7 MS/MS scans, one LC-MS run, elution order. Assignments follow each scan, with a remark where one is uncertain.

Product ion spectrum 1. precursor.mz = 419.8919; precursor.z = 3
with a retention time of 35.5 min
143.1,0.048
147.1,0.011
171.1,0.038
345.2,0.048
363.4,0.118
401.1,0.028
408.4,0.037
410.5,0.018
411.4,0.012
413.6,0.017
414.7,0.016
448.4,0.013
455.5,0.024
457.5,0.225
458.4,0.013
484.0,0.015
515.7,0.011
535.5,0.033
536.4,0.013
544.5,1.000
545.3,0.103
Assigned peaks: 544.5 y10^2+, 457.5 y9^2+ or b9^2+, 363.4 y10^3+, 143.1 a2, 171.1 b2, 535.5 y10-H2O^2+, 401.1 y11^3+
Best match: GLC(pam)GSIHSSVVK (confidence 0.40)
Neutral mass: 1256.654 Da

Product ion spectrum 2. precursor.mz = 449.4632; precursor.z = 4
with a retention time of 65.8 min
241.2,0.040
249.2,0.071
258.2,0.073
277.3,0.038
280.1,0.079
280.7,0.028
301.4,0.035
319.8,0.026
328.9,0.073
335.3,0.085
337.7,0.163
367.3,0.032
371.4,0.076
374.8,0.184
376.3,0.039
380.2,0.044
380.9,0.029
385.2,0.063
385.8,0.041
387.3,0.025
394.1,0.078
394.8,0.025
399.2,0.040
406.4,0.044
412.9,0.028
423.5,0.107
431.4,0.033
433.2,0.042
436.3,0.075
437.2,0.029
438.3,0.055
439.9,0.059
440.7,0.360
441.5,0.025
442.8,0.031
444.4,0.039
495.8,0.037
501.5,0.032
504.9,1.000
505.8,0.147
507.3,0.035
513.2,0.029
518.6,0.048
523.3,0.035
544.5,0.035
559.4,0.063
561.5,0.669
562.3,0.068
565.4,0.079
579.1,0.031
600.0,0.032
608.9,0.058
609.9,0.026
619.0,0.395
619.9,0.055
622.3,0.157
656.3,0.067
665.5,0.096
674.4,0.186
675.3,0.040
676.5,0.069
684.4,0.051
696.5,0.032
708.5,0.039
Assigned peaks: 504.9 y8^2+, 561.5 y9^2+, 619.0 y10^2+, 674.4 b6 or b11^2+, 374.8 y9^3+, 337.7 b6^2+, 423.5 y7^2+, 665.5 b11-H2O^2+, 335.3 y3, 258.2 b2, 559.4 b5, 444.4 b4, 708.5 y6, 387.3 b3
Best match: TREGN(deam)DLYHEMITSK (confidence 0.98)
Backbone bonds with an ion: 9 of 14
Neutral mass: 1793.824 Da

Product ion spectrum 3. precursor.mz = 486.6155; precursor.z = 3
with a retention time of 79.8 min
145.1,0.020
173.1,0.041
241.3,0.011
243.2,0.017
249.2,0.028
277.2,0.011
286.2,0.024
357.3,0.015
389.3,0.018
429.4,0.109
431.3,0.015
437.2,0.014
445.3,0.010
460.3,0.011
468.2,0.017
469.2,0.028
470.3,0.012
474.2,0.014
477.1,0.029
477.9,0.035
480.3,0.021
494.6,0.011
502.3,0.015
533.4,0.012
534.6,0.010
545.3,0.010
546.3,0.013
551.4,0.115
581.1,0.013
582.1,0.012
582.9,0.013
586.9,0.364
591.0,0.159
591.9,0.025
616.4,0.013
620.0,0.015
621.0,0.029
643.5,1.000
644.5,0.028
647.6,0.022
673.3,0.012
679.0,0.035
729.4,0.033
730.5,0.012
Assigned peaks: 643.5 y11^2+, 586.9 y10^2+, 551.4 y9^2+, 429.4 y11^3+, 173.1 b2, 679.0 y12^2+
Best match: TAIAIDTIIN(deam)QKR (confidence 0.85) or TAIAIDTIINQ(deam)KR (confidence 0.05)
The doubt is over which residue is modified.
Backbone bonds with an ion: 4 of 12
Neutral mass: 1456.825 Da

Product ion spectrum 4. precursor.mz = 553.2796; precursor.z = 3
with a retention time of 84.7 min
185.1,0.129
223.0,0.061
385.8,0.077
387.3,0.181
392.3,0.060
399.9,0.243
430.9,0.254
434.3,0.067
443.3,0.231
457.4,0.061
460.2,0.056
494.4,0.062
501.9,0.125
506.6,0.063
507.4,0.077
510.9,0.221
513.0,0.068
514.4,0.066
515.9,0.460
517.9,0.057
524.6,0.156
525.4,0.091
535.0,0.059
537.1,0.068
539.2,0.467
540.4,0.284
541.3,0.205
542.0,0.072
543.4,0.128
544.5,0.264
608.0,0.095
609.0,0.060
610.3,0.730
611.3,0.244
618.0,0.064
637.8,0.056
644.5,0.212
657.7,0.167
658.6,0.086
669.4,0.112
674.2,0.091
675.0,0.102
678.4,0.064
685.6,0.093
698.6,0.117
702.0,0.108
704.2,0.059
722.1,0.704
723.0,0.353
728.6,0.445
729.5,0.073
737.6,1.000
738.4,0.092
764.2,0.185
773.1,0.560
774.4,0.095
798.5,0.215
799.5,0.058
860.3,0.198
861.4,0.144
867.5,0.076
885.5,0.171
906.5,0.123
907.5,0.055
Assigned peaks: 737.6 y13^2+, 610.3 y5, 773.1 y14^2+ or y6, 539.2 y4, 515.9 y14^3+ or b10-H2O^2+, 430.9 y7^2+, 611.3 y5 M+1, 399.9 b8^2+, 443.3 b9^2+, 798.5 b8, 860.3 y7, 387.3 y6^2+, 885.5 b9, 524.6 b10^2+, 185.1 b2, 669.4 b7, 702.0 y12^2+, 867.5 b9-H2O, 434.3 b9-H2O^2+, 392.3 y3, 799.5 b8 M+1, 637.8 y11^2+
Best match: IAAKN(deam)GLESYAFNMK (confidence 0.95)
Backbone bonds with an ion: 9 of 14
Neutral mass: 1656.817 Da

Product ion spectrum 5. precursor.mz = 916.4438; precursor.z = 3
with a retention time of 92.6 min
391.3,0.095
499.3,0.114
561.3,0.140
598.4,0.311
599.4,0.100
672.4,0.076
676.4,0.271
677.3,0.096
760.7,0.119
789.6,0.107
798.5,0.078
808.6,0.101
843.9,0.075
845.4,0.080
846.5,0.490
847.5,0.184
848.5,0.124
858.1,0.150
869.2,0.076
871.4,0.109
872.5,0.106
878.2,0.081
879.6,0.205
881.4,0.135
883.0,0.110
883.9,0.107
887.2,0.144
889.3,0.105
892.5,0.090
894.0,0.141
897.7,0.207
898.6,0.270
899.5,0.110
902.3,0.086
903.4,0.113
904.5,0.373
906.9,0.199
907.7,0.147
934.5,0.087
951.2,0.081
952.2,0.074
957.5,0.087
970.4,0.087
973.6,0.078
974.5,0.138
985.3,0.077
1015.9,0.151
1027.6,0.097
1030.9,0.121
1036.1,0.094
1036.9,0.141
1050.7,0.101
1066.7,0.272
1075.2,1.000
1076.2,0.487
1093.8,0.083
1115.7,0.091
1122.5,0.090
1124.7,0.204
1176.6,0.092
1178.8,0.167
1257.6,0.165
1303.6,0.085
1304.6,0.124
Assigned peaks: 1075.2 y20^2+, 846.5 y8, 598.4 b6, 676.4 y6, 879.6 b9, 1124.7 y21^2+, 847.5 y8 M+1, 1178.8 b23^2+, 887.2 b17^2+, 561.3 y5, 974.5 y9, 499.3 b5, 789.6 y7, 808.6 b8, 599.4 b6 M+1, 677.3 y6 M+1, 391.3 y3, 1036.1 b20^2+, 1176.6 y11, 934.5 y17^2+, 957.5 y9-NH3, 1093.8 b21^2+, 951.2 b18^2+
Best match: VDKGVVPLAGTEDEC(cam)TTQGLDGLSER selected as M+1 (confidence 0.99)
Backbone bonds with an ion: 11 of 25
Neutral mass: 2746.310 Da (M+1 peak)

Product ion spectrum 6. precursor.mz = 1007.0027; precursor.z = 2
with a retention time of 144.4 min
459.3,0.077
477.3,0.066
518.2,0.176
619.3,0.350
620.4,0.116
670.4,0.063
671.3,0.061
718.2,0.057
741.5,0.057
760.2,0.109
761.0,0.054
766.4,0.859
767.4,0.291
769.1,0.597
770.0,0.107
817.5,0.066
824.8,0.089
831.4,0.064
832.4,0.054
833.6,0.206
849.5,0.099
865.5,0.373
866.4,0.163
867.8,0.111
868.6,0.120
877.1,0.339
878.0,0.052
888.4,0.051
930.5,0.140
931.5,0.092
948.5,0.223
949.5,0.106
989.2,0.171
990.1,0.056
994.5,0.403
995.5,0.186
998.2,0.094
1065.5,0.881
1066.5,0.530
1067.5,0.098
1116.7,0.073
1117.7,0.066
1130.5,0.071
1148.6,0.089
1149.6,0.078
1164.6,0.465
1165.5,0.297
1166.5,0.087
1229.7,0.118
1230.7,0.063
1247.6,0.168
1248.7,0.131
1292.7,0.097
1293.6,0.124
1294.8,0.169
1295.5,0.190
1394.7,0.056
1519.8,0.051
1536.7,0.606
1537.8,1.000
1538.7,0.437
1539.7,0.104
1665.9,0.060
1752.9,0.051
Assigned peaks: 1065.5 y10, 766.4 y7, 1536.7 y14, 769.1 y14^2+, 1066.5 y10 M+1, 1164.6 y11, 994.5 y9, 865.5 y8, 619.3 y6, 877.1 y16^2+, 1165.5 y11 M+1, 767.4 y7 M+1, 948.5 b8, 833.6 y15^2+, 995.5 y9 M+1, 518.2 y5, 1247.6 b11, 866.4 y8 M+1, 930.5 b8-H2O, 1248.7 b11 M+1, 1229.7 b11-H2O, 620.4 y6 M+1, 949.5 b8 M+1, 849.5 b7, 1292.7 y12, 998.2 p-H2O^2+, 1148.6 b10, 1149.6 b10 M+1, 459.3 b4-H2O, 1130.5 b10-H2O, 477.3 b4, 831.4 b7-H2O, 1665.9 y15, 1394.7 b12, 1752.9 y16, 1519.8 y14-NH3
Best match: FLSQ(deam)PFQVAEVFTGQEGK (confidence 0.75) or FLSQPFQ(deam)VAEVFTGQEGK (confidence 0.25)
The doubt is over which residue is modified.
Neutral mass: 2011.991 Da

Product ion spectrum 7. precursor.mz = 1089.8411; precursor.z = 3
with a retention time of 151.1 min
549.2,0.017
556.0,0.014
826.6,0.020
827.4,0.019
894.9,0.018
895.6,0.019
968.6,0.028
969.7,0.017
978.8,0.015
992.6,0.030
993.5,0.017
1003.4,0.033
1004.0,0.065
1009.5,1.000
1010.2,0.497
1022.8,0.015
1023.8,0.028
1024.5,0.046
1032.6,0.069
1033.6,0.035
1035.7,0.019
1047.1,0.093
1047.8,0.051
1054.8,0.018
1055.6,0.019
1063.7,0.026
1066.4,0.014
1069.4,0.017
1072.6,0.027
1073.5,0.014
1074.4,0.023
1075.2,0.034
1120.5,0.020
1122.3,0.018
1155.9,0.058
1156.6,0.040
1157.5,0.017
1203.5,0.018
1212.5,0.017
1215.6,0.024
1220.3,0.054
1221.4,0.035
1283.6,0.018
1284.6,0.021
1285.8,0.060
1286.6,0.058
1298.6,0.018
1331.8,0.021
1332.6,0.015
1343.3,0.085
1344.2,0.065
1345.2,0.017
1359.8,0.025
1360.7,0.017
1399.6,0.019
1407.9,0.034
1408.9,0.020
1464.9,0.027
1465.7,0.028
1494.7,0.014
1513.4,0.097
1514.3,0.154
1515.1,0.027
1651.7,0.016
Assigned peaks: 1009.5 y27^3+, 1513.4 y27^2+, 1047.1 y28^3+, 1343.3 y24^2+, 1032.6 y19^2+, 1285.8 y23^2+, 1155.9 y21^2+, 1220.3 y22^2+, 1407.9 y25^2+, 992.6 y9, 968.6 y18^2+, 1063.7 y10, 1074.4 b19^2+, 826.6 y16^2+, 993.5 y9 M+1
Best match: AGLPN(deam)EDMEFVQFHPTGIYGAGC(cam)LITEGSR (confidence 0.60) or AGLPNEDMEFVQ(deam)FHPTGIYGAGC(cam)LITEGSR (confidence 0.25) or AGLPNEDMEFVQFHPTGIYGAGC(cam)LITEGSR selected as M+1 (confidence 0.10)
Neutral mass: 3266.501 Da

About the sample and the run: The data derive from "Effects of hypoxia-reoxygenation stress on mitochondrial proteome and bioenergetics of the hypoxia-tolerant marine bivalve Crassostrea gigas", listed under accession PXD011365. The sample under study is from Magallana gigas. Conditions of this sample: material: gill mitochondria; extract: phosphoprotein-enriched mitochondrial proteins. The sample was digested using trypsin. Ions fragmented via CID. MS2 resolution: low (0.5 m/z tolerance).